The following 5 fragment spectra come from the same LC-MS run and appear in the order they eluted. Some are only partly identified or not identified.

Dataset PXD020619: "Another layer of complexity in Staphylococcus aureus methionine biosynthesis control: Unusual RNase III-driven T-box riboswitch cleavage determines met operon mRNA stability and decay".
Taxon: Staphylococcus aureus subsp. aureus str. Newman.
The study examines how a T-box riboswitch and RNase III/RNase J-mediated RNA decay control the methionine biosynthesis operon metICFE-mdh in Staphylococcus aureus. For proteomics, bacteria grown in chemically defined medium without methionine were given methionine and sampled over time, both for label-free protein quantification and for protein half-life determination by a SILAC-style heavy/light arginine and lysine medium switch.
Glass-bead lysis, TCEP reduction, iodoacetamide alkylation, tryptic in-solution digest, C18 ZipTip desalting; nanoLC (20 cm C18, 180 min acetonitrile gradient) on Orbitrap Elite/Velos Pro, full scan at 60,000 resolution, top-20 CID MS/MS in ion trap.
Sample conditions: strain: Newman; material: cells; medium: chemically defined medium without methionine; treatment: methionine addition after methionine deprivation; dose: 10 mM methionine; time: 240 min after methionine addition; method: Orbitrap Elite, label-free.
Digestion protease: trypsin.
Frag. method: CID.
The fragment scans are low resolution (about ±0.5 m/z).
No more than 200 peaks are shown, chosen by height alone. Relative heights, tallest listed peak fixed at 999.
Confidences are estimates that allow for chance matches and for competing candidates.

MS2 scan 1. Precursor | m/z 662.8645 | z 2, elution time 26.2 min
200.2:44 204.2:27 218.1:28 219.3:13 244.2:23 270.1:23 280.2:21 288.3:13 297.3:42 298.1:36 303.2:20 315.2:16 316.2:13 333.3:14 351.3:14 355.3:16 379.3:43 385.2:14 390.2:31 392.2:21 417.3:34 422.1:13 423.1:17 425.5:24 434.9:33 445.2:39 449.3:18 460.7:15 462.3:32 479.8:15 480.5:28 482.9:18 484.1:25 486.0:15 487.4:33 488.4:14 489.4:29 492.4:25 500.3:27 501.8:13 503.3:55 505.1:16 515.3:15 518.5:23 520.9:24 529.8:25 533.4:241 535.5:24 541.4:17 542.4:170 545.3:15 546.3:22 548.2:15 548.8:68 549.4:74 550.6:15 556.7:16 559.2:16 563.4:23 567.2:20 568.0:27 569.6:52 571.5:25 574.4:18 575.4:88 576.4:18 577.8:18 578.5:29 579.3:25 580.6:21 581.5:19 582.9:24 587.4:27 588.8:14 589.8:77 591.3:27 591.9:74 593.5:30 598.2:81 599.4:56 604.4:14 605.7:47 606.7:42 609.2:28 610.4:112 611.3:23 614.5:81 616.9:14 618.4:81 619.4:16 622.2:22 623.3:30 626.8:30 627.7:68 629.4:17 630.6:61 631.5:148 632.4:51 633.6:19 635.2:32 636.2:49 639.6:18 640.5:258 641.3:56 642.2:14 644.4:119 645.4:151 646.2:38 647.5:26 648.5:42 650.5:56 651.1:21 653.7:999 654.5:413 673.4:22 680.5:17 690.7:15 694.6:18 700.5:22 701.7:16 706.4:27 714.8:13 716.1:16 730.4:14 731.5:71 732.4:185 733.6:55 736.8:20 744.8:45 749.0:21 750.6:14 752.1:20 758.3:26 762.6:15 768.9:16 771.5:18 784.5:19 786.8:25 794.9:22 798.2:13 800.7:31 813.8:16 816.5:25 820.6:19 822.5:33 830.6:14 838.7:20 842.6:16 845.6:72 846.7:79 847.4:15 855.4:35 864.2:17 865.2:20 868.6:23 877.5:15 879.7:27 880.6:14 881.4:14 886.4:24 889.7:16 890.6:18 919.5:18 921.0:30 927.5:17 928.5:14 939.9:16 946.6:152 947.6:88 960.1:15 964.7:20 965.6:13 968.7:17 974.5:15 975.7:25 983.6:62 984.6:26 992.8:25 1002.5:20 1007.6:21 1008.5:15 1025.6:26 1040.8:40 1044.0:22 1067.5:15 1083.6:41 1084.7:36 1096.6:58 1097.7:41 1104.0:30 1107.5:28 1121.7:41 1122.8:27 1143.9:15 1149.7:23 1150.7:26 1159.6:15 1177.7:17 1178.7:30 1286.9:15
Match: AAVHTITQGLE(cam)K
Confidence in the match: tentative
Competing matches: AAVHTITQGLEK(cam) [doubtful]
Observed mass: 1323.714 Da
Explained peaks (top candidate): 379.3 (b4); 462.3 (b5-H2O); 480.5 (b5); 503.3 (y4); 533.4 (y9-H2O(2+)); 542.4 (y9(2+)); 575.4 (b6-H2O); 576.4 (b6-H2O 13C); 593.5 (b6); 614.5 (y5-NH3); 618.4 (y11-H2O(2+)); 631.5 (y5); 632.4 (y5 13C); 653.7 (precursor-H2O(2+)); 732.4 (y6); 733.6 (y6 13C); 822.5 (b8); 845.6 (y7); 946.6 (y8); 947.6 (y8 13C); 1083.6 (y9); 1178.7 (b11)

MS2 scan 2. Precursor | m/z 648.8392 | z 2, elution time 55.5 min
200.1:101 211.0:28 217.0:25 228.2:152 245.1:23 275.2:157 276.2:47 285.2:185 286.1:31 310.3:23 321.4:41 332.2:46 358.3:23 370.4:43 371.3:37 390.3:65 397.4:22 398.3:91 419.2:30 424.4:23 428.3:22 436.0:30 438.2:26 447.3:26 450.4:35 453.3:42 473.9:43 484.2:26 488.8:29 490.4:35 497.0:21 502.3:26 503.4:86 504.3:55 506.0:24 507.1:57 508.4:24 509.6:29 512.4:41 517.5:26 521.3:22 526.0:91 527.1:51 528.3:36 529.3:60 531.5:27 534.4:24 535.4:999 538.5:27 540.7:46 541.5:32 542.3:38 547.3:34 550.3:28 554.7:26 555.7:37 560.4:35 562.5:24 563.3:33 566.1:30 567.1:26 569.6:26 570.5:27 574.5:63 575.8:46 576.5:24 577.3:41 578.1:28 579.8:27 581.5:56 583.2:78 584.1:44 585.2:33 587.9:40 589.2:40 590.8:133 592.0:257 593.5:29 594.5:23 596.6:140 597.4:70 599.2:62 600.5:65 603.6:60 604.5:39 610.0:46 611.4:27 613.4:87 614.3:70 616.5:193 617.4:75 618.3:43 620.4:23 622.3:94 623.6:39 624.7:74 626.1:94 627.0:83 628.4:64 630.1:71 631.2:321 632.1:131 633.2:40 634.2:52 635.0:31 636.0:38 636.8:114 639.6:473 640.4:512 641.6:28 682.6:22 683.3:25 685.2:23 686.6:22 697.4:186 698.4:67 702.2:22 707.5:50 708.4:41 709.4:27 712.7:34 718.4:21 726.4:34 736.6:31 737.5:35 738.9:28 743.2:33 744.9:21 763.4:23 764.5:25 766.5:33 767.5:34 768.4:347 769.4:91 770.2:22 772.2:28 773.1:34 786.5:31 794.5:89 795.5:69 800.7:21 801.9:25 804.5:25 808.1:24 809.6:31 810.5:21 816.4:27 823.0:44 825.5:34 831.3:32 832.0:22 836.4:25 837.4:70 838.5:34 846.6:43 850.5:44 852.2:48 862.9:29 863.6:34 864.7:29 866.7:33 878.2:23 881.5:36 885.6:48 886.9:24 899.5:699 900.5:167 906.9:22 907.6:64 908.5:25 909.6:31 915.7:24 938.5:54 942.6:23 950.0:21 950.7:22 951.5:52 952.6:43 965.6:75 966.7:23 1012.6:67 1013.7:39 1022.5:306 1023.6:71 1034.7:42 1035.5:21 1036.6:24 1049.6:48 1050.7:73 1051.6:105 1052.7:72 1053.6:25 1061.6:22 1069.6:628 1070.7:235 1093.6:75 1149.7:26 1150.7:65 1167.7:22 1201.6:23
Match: NIGIMAH(cam)IDAGK
Confidence in the match: leaning
Competing matches: -
Observed mass: 1295.664 Da
Explained peaks: 200.1 (a2); 228.2 (b2); 275.2 (y3); 285.2 (b3); 390.3 (y4); 398.3 (b4); 503.4 (y5); 529.3 (b5); 535.4 (y10(2+)); 592.0 (y11(2+)); 639.6 (precursor-H2O(2+)); 697.4 (y6); 698.4 (y6 13C); 768.4 (y7); 769.4 (y7 13C); 794.5 (b7); 899.5 (y8); 900.5 (y8 13C); 1012.6 (y9); 1013.7 (y9 13C); 1022.5 (b9); 1023.6 (b9 13C); 1051.6 (y10-H2O); 1052.7 (y10-H2O 13C); 1069.6 (y10); 1070.7 (y10 13C); 1093.6 (b10); 1150.7 (b11)

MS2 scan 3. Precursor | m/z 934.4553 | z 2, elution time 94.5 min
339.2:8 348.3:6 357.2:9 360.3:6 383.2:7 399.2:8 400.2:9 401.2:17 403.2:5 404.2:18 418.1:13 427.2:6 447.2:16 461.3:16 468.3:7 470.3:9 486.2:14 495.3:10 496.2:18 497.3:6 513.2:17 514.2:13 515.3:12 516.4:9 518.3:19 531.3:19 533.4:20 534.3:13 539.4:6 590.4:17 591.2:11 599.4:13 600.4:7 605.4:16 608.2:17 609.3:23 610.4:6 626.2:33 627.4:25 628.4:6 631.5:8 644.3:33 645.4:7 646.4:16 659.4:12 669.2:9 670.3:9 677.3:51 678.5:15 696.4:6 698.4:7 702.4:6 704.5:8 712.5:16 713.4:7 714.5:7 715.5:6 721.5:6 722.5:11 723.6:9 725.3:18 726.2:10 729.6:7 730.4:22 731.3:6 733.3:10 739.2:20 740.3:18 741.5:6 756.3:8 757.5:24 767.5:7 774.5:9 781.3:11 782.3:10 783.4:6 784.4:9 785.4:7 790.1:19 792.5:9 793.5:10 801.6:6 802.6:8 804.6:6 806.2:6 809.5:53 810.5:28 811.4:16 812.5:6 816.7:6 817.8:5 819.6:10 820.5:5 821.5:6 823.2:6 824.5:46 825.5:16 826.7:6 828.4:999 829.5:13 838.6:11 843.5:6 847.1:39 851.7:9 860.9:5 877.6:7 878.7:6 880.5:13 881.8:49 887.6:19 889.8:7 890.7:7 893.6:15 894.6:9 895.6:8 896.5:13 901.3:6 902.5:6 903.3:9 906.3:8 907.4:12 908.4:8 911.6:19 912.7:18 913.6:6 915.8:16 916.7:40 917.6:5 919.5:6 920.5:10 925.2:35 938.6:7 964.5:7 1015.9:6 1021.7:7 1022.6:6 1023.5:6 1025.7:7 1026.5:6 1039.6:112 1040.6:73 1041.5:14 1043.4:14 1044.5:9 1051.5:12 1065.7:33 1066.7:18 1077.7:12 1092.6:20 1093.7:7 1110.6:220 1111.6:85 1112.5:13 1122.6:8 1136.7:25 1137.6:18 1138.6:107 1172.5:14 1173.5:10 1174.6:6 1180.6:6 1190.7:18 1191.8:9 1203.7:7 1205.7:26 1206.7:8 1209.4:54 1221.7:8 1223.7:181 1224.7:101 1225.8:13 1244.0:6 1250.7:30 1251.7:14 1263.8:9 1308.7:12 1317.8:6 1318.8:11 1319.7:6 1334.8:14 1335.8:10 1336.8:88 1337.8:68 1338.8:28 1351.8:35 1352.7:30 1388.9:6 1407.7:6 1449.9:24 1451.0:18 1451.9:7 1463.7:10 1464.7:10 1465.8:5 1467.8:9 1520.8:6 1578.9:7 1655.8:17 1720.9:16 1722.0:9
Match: SSIDITNAQLFSETQGR selected as M+1
Confidence in the match: leaning
Competing matches: SSIDITN(deam)AQLFSETQGR [doubtful]
Observed mass: 1866.896 Da (M+1 peak)
Explained peaks (top candidate): 533.4 (y9(2+)); 677.3 (y6); 824.5 (y7); 825.5 (y7 13C); 847.1 (y15(2+)); 925.2 (precursor-H2O(2+)); 1065.7 (y9); 1066.7 (y9 13C); 1136.7 (y10); 1137.6 (y10 13C); 1250.7 (y11); 1251.7 (y11 13C); 1351.8 (y12); 1352.7 (y12 13C)

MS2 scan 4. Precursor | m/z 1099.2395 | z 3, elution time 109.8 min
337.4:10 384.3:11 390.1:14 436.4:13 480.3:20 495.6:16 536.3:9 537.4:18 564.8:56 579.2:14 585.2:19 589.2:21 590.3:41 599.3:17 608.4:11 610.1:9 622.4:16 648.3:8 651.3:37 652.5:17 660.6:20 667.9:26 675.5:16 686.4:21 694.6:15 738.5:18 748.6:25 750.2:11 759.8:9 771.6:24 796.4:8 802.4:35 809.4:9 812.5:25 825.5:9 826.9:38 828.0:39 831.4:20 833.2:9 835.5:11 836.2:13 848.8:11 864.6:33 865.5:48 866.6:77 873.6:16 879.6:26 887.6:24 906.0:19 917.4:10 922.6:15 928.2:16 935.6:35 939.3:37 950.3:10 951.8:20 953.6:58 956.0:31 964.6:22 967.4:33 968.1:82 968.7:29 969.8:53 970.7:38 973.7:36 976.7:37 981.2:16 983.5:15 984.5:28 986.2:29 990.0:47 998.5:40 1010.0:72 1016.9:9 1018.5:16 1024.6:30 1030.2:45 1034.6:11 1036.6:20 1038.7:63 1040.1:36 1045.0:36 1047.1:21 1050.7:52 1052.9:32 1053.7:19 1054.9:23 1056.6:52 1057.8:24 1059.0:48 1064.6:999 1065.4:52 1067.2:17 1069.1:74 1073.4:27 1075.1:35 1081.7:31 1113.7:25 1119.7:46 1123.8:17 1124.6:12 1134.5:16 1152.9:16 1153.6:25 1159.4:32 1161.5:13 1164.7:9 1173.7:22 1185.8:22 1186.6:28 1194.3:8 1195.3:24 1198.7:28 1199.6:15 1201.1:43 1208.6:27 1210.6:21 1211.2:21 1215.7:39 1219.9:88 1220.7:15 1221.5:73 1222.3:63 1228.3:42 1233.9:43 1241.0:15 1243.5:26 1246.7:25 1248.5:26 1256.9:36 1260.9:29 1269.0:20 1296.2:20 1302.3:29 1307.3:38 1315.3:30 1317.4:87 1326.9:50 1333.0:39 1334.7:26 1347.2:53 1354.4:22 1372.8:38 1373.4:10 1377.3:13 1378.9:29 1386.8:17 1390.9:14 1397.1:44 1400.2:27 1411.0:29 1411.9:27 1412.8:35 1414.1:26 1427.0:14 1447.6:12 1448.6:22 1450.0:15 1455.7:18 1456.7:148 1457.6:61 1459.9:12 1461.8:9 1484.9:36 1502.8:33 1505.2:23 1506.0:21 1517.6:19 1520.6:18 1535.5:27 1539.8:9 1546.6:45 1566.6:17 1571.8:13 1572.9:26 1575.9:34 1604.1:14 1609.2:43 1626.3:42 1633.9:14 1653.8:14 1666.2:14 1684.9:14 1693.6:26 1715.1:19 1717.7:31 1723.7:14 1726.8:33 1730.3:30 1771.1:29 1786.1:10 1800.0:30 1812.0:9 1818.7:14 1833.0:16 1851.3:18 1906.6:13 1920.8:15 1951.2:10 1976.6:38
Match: YWIAEHHNAPNLVSSATALLIQHTLEHTK selected as M+1
Confidence in the match: doubtful
Competing matches: YWIAEHHN(deam)APNLVSSATALLIQHTLEHTK [doubtful]
Observed mass: 3294.697 Da (M+1 peak)
Explained peaks (top candidate): 1219.9 (y10); 1333.0 (y11); 1575.9 (y14)

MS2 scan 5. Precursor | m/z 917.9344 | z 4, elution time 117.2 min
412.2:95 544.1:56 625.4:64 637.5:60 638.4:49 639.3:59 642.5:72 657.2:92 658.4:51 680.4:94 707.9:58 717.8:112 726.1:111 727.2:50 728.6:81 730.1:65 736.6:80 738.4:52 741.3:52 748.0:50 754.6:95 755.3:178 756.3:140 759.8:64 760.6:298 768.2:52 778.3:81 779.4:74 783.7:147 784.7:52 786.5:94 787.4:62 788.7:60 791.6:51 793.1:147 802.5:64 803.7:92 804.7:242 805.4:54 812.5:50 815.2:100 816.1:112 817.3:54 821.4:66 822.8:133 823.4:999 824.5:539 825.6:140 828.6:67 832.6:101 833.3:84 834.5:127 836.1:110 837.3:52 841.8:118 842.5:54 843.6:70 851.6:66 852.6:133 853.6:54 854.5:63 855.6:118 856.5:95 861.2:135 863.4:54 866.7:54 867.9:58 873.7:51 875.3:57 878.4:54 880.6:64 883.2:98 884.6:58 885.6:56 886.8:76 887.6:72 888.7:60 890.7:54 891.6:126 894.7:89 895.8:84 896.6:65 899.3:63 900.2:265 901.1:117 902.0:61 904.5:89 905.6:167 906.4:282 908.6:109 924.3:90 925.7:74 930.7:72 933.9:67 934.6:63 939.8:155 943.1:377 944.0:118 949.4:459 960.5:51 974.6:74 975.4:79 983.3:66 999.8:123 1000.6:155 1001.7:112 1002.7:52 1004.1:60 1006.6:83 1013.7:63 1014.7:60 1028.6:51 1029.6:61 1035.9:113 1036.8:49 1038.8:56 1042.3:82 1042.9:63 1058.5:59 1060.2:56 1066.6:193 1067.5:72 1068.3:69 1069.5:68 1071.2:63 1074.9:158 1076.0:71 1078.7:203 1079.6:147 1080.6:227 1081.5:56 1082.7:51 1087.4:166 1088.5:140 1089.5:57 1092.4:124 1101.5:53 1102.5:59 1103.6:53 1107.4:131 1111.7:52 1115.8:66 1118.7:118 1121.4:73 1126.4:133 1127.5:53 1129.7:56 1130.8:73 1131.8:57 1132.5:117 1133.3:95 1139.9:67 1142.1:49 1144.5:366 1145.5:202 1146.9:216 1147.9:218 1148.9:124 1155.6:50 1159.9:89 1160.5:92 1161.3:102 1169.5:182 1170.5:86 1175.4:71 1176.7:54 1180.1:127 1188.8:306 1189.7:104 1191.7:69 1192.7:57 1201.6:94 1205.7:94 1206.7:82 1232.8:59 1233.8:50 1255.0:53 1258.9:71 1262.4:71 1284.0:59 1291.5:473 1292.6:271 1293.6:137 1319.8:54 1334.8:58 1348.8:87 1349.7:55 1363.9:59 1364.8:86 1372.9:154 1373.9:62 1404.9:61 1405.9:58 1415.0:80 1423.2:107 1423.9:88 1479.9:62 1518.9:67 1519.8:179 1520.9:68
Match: NNSLDIKDVTTFYEEDKHLIFGYTPTC(cam)GTC(cam)K selected as M+2
Confidence in the match: fairly confident
Competing matches: -
Intensity explained: 24% | Bond coverage: 10 of 30 | Source protein: Uncharacterized protein (NWMN_0779, A0A0H3KBN3) | Observed mass: 3667.708 Da (M+2 peak)
Explained peaks: 412.2 (y7(2+) or b4-NH3); 726.1 (y6); 727.2 (y6 13C); 823.4 (y7); 824.5 (y7 13C); 924.3 (y8); 943.1 (b16(2+)); 949.4 (y16(2+)); 1078.7 (y18(2+)); 1087.4 (y9); 1088.5 (y9 13C); 1126.4 (y10-H2O); 1144.5 (y10); 1145.5 (y10 13C); 1188.8 (b20(2+)); 1201.6 (b11); 1291.5 (y11); 1292.6 (y11 13C)